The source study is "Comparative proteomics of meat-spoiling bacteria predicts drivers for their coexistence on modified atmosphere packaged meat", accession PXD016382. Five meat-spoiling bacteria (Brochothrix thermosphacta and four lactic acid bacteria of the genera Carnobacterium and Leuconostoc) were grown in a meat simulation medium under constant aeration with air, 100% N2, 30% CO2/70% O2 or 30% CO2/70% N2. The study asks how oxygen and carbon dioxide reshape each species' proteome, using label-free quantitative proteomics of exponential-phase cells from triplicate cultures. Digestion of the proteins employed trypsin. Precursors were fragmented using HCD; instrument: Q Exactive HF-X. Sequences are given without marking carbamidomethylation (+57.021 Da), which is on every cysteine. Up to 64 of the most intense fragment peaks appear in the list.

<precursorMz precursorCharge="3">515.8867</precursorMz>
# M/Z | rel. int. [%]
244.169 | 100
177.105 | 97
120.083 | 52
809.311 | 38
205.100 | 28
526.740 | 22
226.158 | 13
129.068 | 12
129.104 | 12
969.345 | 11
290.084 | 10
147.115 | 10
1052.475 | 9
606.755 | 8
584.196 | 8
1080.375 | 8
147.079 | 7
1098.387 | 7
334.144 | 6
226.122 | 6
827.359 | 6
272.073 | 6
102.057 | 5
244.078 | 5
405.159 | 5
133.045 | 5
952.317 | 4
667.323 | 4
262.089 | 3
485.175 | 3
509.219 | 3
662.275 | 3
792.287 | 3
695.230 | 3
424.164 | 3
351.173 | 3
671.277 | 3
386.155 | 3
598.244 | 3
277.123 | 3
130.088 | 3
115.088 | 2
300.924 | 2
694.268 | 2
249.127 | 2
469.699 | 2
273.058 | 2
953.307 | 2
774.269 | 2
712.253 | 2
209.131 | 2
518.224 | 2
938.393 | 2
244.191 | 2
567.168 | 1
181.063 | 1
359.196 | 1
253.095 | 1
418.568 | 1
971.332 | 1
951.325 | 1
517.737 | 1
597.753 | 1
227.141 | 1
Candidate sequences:
#1 GFECPQCGNHDPK	very strong, 99%
Modifications: only the fixed ones
Chemical formula: C63H92N20O22S2
Error: +15.9 ppm
Intensity explained: 75%
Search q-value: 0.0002
Precursor neutral mass: 1544.638 Da
Stretches of unproven order: G1-F2, P5-Q6, G8-H10
Fragment ions:
- 102.06: immonium E
- 120.08: immonium F
- 129.10: y1-H2O
- 130.09: y1-NH3
- 133.05: immonium C(cam)
- 147.12: y1
- 177.11: a2
- 205.10: b2
- 226.12: int PQ
- 226.16: y2-H2O
- 227.14: y2-NH3
- 244.17: y2
- 249.13: int FE-CO
- 253.10: int HD
- 262.09: int EC-CO
- 272.07: int EC-H2O
- 277.12: int FE
- 290.08: int EC
- 334.14: b3
- 359.20: y3
- 386.16: int CPQ
- 424.16: int GNHD
- 469.70: y8-NH3(2+)
- 517.74: y9-H2O(2+)
- 518.22: y9-NH3(2+)
- 526.74: y9(2+)
- 597.75: y10-H2O(2+)
- 598.24: y10-NH3(2+)
- 606.76: y10(2+)
- 662.28: y11-H2O(2+)
- 667.32: y6
- 671.28: y11(2+)
- 827.36: y7
- 938.39: y8-NH3
- 1052.48: y9